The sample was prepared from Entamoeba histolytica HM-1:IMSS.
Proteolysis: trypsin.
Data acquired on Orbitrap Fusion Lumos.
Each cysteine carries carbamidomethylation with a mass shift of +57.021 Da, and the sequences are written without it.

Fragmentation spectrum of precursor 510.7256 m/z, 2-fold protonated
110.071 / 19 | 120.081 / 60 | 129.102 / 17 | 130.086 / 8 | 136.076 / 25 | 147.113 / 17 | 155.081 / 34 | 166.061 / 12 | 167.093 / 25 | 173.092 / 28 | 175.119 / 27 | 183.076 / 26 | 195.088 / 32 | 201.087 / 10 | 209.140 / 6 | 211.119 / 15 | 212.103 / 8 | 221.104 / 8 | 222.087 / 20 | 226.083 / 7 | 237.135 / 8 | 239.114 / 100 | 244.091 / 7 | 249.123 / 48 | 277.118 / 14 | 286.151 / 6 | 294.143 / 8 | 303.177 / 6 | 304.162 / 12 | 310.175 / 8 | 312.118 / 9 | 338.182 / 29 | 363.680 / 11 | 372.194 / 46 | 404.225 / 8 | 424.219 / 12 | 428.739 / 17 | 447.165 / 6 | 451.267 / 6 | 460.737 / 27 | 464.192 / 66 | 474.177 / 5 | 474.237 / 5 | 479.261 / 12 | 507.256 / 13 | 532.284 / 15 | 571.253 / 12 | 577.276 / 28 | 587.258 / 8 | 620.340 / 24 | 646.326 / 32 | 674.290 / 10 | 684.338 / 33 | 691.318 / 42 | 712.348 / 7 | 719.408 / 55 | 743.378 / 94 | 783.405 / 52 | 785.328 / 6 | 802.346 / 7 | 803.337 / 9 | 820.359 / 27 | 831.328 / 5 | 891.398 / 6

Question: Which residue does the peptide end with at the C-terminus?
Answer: That is arginine (R).

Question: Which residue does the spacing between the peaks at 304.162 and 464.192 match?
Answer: The observed gap, 160.030, agrees with the residue mass of cysteine (C) with carbamidomethylation, 160.031.

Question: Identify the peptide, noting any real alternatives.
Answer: EAENICER
Posterior probability: 0.99

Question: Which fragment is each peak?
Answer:
m/z 173.092: a2
m/z 175.119: y1
m/z 183.076: b2-H2O
m/z 201.087: b2
m/z 286.151: y2-H2O
m/z 304.162: y2
m/z 312.118: b3-H2O
m/z 447.165: y3-NH3
m/z 464.192: y3
m/z 577.276: y4
m/z 674.290: y5-NH3
m/z 691.318: y5
m/z 802.346: y6-H2O
m/z 803.337: y6-NH3
m/z 820.359: y6
m/z 891.398: y7
Another precursor seems to contribute: THVIM(ox)NYK [z=2] - y1 147.113, b2 239.114, y2 310.175, b3 338.182, y3 424.219, b4 451.267, y4 571.253, y5 684.338, b6 712.348, y6 783.405